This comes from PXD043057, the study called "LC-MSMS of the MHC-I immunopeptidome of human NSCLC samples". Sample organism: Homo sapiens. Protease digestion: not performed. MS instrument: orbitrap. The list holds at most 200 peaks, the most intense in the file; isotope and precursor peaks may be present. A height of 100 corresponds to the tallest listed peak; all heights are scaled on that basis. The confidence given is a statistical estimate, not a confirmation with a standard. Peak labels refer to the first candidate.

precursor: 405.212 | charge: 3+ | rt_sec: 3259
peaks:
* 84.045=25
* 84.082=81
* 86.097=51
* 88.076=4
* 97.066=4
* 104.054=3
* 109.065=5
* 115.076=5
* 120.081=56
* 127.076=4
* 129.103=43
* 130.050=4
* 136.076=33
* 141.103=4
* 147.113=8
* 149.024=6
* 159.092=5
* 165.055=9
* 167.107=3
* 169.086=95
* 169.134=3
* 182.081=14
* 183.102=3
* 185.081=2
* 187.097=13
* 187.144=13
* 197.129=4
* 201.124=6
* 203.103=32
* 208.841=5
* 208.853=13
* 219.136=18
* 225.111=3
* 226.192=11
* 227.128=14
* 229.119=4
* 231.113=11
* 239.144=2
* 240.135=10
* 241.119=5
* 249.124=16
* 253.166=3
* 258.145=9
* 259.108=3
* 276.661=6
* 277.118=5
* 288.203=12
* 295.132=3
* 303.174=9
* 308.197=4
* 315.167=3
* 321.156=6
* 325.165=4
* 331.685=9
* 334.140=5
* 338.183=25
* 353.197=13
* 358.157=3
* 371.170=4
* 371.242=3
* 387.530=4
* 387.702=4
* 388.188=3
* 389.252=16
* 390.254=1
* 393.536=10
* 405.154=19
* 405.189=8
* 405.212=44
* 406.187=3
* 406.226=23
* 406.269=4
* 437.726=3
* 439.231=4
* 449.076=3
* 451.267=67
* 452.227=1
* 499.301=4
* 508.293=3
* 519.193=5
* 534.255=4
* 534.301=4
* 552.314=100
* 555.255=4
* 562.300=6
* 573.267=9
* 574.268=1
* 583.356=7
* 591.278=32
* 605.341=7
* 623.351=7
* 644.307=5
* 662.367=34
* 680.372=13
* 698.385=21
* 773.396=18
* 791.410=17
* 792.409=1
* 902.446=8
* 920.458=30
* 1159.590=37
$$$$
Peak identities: {"182.081": "y1 +Y", "338.183": "y2 +R", "451.267": "y3 +L", "552.314": "y4 +T", "276.661": "y4(2+)", "623.351": "y5 +A", "680.372": "y6 +G", "258.145": "b2 +KE", "534.255": "b4 +FE", "591.278": "b5 +G", "321.156": "y2-NH3", "534.301": "y4-H2O", "605.341": "y5-H2O", "303.174": "y5-H2O(2+)", "662.367": "y6-H2O", "331.685": "y6-H2O(2+)", "791.410": "y7-H2O", "240.135": "b2-H2O", "241.119": "b2-NH3", "388.188": "b3-NH3", "573.267": "b5-H2O", "644.307": "b6-H2O", "405.212": "precursor(3+)", "249.124": "EF-CO internal", "259.108": "EF-H2O internal", "277.118": "EF internal", "334.140": "FEG internal", "371.242": "TLR internal", "84.045": "Imm-E-H2O", "84.082": "Imm-K-NH3", "86.097": "Imm-L/I", "120.081": "Imm-F", "136.076": "Imm-Y", "574.268": "b5-H2O 13C", "792.409": "y7-H2O 13C"}
Call: KEFEGATLRY
Match probability: 99%
Next best: none close
Elemental formula: C55H84N14O17; Calculated mass: 1212.6139 Da; Explained intensity: 53%; Bond coverage: 7 of 9; Protein: Amyloid beta precursor protein binding family B member 2 (APBB2, Q92870); Species: Homo sapiens; Observed mass: 1212.614 Da; Order taken from the database: K1-E2, F3-E4